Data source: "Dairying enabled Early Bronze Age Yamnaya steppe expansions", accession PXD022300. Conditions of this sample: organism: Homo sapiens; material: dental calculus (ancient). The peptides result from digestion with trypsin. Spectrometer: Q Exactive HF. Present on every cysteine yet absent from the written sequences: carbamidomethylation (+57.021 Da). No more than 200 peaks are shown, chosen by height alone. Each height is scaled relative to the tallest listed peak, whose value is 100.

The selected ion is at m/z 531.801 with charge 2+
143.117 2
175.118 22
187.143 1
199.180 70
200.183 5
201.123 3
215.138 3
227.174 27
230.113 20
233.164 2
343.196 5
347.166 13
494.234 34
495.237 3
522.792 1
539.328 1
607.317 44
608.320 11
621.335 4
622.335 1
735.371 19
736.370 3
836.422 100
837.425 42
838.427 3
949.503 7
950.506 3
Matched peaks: 175.12 -> y1; 347.17 -> y3; 494.23 -> y4; 607.32 -> y5; 735.37 -> y6; 836.42 -> y7; 949.50 -> y8; 227.17 -> b2; 199.18 -> a2; 522.79 -> parent-H2O++; 187.14 -> internal LT-CO; 215.14 -> internal LT; 230.11 -> internal TQ; 343.20 -> internal LTQ; 200.18 -> a2 M+1; 495.24 -> y4 M+1; 608.32 -> y5 M+1; 736.37 -> y6 M+1; 837.43 -> y7 M+1; 838.43 -> y7 M+2; 950.51 -> y8 M+1
Putative peptide: LLTQLFGDR
Estimated confidence: 0.50
Other possibilities: LITQLFGDR, probability 0.50
These differ only by I and L, which have the same mass.
Measured neutral mass: 1061.587 Da